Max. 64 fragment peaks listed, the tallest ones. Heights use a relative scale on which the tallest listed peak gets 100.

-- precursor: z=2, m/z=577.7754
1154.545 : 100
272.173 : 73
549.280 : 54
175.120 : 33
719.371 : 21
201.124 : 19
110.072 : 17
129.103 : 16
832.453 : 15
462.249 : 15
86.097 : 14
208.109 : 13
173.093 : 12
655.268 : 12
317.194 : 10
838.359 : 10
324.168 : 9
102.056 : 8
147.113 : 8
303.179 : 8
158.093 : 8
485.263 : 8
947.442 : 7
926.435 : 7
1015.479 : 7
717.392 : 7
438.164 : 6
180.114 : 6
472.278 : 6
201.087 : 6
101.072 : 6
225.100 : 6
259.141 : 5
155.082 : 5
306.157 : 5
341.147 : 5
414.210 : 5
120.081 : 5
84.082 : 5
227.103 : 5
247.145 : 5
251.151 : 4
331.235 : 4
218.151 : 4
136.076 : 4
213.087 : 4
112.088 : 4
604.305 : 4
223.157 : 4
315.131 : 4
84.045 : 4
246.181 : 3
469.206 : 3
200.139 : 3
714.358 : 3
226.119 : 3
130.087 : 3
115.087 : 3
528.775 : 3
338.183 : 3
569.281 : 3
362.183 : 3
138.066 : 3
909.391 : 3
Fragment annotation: 175.120 -> y1+ +R | 272.173 -> y2+ +P | 714.358 -> y6+ | 926.435 -> y8+ +PD | 158.093 -> y1-NH3+ | 909.391 -> y8-NH3+ | 201.124 -> a2+ | 1154.545 -> prec+ | 315.131 -> int QAD | 341.147 -> int PDQ | 469.206 -> int PDQQ | 655.268 -> int PDQQAD | 84.045 -> immonium Q-NH3 | 86.097 -> immonium L/I | 101.072 -> immonium Q | 112.088 -> immonium R-NH3
Assignment: DLPDQQADPR
Estimated probability: 0.90
Mass error: -0.1 ppm; Bonds covered: 4 of 9; Protein: Uncharacterized protein (SRIMR7_01145, A0ABY3YS28); Species: Streptomyces rimosus; Neutral mass: 1153.536 Da; Stretches of unproven order: D1-L2, P3-D4, Q5-D8

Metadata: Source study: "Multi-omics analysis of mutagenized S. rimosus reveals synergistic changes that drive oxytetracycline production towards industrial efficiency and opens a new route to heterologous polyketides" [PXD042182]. Species of origin: Streptomyces rimosus subsp. rimosus. Proteolysis: trypsin. Spectrometer: Q Exactive HF. The peak lists were processed by MaxQuant, which moves fragments of known charge to their 1+ m/z.